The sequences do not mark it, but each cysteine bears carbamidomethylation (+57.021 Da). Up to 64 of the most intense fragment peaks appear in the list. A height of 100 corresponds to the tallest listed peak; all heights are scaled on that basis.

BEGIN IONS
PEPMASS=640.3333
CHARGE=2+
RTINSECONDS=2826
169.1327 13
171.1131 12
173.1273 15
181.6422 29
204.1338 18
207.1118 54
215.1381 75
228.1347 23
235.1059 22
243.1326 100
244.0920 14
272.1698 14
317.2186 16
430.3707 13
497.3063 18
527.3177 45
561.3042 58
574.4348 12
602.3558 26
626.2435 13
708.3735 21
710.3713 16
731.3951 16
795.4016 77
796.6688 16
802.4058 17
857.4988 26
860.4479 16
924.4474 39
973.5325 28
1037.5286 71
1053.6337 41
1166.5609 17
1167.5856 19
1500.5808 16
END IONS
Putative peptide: IELESFPM[Oxidation]IGK
How sure: confident, 99%
Theoretical neutral mass: 1278.6530 Da; Error: -0.7 ppm; Intensity explained: 63%; Stretches of unproven order: P7-M8, G10-K11
Assigned peaks:
  204.13 y2
  317.22 y3
  561.30 y5
  708.37 y6
  795.40 y7
  924.45 y8
  1037.53 y9
  1166.56 y10
  243.13 b2
  497.31 y5-CH4SO
  860.45 y8-CH4SO
  973.53 y9-CH4SO
  215.14 a2
  171.11 int IG
  207.11 int SF-CO
  235.11 int SF

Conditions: The sample analysed here came from Saccharomyces cerevisiae. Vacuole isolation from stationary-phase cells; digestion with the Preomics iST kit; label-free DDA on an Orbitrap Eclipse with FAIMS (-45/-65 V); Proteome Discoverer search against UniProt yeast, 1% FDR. Sample details: strain: BY4741; material: isolated vacuoles; genotype: wild type; time: stationary phase. Digestion of the proteins employed trypsin. Tandem mass spectra were obtained on Orbitrap Eclipse by means of HCD fragmentation.